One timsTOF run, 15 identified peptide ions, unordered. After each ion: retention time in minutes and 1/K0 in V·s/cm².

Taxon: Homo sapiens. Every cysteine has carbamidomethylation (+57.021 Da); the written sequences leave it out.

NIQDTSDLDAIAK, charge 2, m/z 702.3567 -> 1/K0 0.978, RT 44.3 min
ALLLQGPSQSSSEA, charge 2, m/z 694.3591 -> 1/K0 0.975, RT 52.1 min
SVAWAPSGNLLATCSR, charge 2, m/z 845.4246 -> 1/K0 1.057, RT 65.6 min
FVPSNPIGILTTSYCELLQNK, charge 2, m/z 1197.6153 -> 1/K0 1.308, RT 93.5 min
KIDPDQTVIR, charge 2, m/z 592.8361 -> 1/K0 0.902, RT 18.6 min
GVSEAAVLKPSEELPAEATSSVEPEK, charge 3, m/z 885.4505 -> 1/K0 0.990, RT 60.6 min
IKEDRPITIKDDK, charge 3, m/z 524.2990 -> 1/K0 0.810, RT 8.7 min
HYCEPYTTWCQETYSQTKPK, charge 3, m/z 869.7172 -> 1/K0 1.035, RT 39.1 min
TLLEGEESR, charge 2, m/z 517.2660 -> 1/K0 0.855, RT 17.5 min
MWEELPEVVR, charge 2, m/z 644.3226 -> 1/K0 0.917, RT 68.5 min
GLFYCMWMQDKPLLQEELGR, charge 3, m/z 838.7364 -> 1/K0 0.957, RT 86.2 min
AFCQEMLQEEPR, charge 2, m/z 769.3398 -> 1/K0 0.995, RT 45.1 min
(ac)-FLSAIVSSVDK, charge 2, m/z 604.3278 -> 1/K0 0.887, RT 92.1 min
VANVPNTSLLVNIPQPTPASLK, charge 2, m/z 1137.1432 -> 1/K0 1.245, RT 78.8 min
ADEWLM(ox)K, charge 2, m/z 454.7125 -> 1/K0 0.762, RT 23.1 min